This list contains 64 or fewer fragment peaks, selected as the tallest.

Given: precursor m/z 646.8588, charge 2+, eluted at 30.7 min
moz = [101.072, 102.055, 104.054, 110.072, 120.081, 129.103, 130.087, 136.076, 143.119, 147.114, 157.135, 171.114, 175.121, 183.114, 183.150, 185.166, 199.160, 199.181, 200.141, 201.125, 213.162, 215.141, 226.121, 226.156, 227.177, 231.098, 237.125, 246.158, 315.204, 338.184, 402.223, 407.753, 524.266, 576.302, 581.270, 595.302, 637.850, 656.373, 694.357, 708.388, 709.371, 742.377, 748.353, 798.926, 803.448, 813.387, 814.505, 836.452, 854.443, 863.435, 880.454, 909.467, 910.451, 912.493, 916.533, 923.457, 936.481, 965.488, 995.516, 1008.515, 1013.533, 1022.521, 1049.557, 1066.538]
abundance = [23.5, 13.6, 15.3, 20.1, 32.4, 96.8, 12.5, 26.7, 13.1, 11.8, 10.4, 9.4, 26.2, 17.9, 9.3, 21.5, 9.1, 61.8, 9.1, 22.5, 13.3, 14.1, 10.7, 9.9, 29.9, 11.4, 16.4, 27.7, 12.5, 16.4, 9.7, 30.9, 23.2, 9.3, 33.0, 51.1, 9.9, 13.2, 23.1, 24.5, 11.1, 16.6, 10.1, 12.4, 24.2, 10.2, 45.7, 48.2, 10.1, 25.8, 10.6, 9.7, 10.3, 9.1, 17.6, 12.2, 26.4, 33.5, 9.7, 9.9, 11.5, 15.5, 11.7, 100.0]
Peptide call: LLTEQLAWYR (0.99)
Chemical formula: C61H93N15O16
Calculated monoisotopic mass: 1291.6925 Da
Explained intensity: 36%
Bonds covered: 8 of 9
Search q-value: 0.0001
From protein: Signal transduction histidine kinase, sporulation regulator SpoOB (DEACI_0043, A0A8S0WV81)
Position in protein: 15-24
Observed mass: 1291.703 Da
Fragment matches: {"101.072": "imm(Q)", "102.055": "imm(E)", "136.076": "imm(Y)", "175.121": "y(1)", "199.181": "a(2)", "227.177": "b(2)", "338.184": "y(2)", "524.266": "y(3)", "595.302": "y(4)", "637.850": "prec-H2O^2+", "708.388": "y(5)", "836.452": "y(6)", "965.488": "y(7)", "1066.538": "y(8)"}

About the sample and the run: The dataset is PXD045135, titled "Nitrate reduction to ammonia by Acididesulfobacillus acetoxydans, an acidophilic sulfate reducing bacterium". Species: Acididesulfobacillus acetoxydans. Recorded for this sample: strain: DSM 29876; material: cells; medium: anoxic basal medium with glycerol and yeast extract; time: mid-exponential phase; treatment: nitrate as electron acceptor (20 mM nitrate). Proteolysis was carried out with trypsin. Precursors were fragmented using HCD; instrument: Orbitrap Exploris 480.